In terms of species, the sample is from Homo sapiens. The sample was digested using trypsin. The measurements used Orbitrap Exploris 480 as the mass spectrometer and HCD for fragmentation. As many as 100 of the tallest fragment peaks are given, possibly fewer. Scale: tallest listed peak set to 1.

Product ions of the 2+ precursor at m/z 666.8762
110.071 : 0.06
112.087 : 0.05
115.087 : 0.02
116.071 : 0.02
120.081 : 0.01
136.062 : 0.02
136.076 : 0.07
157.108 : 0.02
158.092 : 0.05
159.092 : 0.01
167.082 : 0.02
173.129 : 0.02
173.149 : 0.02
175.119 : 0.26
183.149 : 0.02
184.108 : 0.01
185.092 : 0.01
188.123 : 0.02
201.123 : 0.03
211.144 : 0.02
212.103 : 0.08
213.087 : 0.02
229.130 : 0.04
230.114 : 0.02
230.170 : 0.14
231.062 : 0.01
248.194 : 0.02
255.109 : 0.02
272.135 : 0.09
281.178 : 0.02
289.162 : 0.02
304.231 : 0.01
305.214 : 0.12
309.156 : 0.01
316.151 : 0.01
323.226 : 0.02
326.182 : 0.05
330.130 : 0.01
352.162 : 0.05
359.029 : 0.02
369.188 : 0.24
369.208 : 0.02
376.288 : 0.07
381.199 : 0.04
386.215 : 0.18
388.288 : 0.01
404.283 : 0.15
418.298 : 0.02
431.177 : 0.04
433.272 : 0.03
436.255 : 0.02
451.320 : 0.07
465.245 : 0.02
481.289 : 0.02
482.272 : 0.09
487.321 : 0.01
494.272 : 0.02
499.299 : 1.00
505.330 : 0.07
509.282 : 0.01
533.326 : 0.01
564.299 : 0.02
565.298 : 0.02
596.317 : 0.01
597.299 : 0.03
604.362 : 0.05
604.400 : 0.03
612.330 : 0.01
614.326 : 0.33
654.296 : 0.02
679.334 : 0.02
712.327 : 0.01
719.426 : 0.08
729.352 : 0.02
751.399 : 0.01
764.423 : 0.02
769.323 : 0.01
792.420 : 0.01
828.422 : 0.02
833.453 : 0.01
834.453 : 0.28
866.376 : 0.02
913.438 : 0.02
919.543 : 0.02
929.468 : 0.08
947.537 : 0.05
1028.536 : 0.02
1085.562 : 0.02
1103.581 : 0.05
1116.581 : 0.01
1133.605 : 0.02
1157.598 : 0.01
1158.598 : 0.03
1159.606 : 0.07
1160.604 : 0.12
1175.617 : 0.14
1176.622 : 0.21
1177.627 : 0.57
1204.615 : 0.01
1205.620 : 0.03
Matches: {"[TMTpro]-VTVDDLPNR": "firm, 99%"}
Calculated monoisotopic mass: 1331.7370 Da
Precursor mass error: +0.7 ppm
Intensity explained: 59%
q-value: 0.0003
Protein: Death-inducer obliterator 1 (DIDO1, Q9BTC0)
Location: 1439-1447
Species: Homo sapiens
Stretches of unproven order: none
Peaks accounted for:
- 175.119: y1
- 289.162: y2
- 386.215: y3
- 499.299: y4
- 614.326: y5
- 729.352: y6
- 828.422: y7
- 929.468: y8
- 404.283: b1
- 505.330: b2
- 604.400: b3
- 719.426: b4
- 834.453: b5
- 947.537: b6
- 157.108: y1-H2O
- 158.092: y1-NH3
- 272.135: y2-NH3
- 369.188: y3-NH3
- 481.289: y4-H2O
- 482.272: y4-NH3
- 596.317: y5-H2O
- 597.299: y5-NH3
- 712.327: y6-NH3
- 487.321: b2-H2O
- 376.288: a1
- 919.543: a6
- 173.129: TV-CO internal
- 183.149: LP-CO internal
- 184.108: PN-CO internal
- 201.123: TV internal
- 211.144: LP internal
- 212.103: PN internal
- 231.062: DD internal
- 316.151: TVD internal
- 330.130: VDD internal
- 431.177: TVDD internal
- 112.087: Imm-R-NH3
- 305.214: cleaved tag